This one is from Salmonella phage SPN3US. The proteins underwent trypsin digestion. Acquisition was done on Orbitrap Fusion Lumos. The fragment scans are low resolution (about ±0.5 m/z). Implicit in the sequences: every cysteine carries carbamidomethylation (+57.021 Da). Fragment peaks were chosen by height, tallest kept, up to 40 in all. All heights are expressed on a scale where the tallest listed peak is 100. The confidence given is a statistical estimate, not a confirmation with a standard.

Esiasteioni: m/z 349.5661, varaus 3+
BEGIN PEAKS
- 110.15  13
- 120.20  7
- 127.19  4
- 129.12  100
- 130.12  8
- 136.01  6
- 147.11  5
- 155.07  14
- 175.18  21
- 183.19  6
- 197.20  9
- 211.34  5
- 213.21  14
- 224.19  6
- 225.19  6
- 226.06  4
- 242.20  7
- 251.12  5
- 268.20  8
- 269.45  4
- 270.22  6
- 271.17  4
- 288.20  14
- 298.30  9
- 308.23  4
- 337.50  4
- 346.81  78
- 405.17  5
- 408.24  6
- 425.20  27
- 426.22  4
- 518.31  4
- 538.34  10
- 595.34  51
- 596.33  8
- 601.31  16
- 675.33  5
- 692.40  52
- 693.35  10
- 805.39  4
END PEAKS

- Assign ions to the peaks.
  175.18 y1 +R
288.20 y2 +L
425.20 y3 +H
213.21 y3 2+
538.34 y4 +I
595.34 y5 +G
298.30 y5 2+
692.40 y6 +P
346.81 y6 2+
805.39 y7 +L
242.20 b2 +LK
408.24 y3-NH3
224.19 b2-H2O
225.19 b2-NH3
110.15 immonium H
426.22 y3 iso1
596.33 y5 iso1
693.35 y6 iso1

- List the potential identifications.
  LKLPGIHLR, 99%

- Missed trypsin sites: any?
  The chain stayed uncut after K2, which makes 1.

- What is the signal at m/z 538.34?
  The ion at m/z 538.34 is y4, corresponding to the last 4 residues (IHLR), charge 1+.

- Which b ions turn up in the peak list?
  b2.